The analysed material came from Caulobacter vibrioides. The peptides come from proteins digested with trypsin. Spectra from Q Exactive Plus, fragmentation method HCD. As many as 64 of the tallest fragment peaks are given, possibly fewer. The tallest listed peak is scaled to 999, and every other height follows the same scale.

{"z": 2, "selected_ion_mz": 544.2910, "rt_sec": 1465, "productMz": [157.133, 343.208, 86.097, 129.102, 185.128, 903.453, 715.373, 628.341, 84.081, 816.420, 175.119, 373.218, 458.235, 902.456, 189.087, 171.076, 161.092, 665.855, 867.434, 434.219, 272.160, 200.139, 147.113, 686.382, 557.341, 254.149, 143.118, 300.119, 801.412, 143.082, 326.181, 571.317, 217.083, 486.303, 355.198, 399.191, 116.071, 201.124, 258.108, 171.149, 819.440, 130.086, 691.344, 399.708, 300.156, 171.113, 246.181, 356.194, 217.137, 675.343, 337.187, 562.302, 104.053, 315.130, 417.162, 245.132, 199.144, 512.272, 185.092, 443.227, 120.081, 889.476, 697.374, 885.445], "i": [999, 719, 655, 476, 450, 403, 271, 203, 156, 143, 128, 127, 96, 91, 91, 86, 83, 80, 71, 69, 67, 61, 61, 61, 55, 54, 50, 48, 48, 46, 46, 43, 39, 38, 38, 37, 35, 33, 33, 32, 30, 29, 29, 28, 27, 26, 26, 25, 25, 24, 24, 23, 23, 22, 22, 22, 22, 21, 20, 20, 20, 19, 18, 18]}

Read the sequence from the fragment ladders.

The precursor, m/z 544.2910 with charge state 2+, has neutral mass 1086.567 Da.

y-ion ladder, read starting at the C-terminus, from H2O plus a proton (19.018):
y1 175.119: +156.101 = R
y3 343.208: +168.089 = possibly A + P
y4 458.235: +115.027 = D
y5 571.317: +113.082 = L/I
y6 628.341: +57.024 = G
y7 715.373: +87.032 = S
y8 816.420: +101.047 = T
y9 903.453: +87.033 = S
MH+ - last y ion: 184.12 = possibly A + L/I

Stepping through the b ions from the N-terminus, beginning from a proton (1.007):
b2 185.128: +184.121 = possibly A + L/I
b3 272.160: +87.032 = S

Combined: [184.121]STSGLD[168.089]R. These steps give only the mass of each gap. Read L as L or I.

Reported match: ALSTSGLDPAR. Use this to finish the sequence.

184.121: AL, 184.121 by calculation
168.089: PA, 168.090 by calculation
Total: 1086.567 Da calculated, 1086.567 Da from the precursor.

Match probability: 99%
Ions assigned:
- 86.097: L/I immonium
- 143.118: GL-CO internal
- 157.133: a2
- 161.092: ST-CO internal
- 171.076: ST-H2O internal
- 171.113: GL internal
- 175.119: y1
- 185.128: b2
- 189.087: ST internal
- 201.124: LS internal
- 254.149: b3-H2O
- 272.160: b3
- 326.181: y3-NH3
- 343.208: y3
- 355.198: b4-H2O
- 399.708: y8-H2O++
- 443.227: y9-H2O++
- 458.235: y4
- 571.317: y5
- 628.341: y6
- 715.373: y7
- 816.420: y8
- 885.445: y9-H2O
- 903.453: y9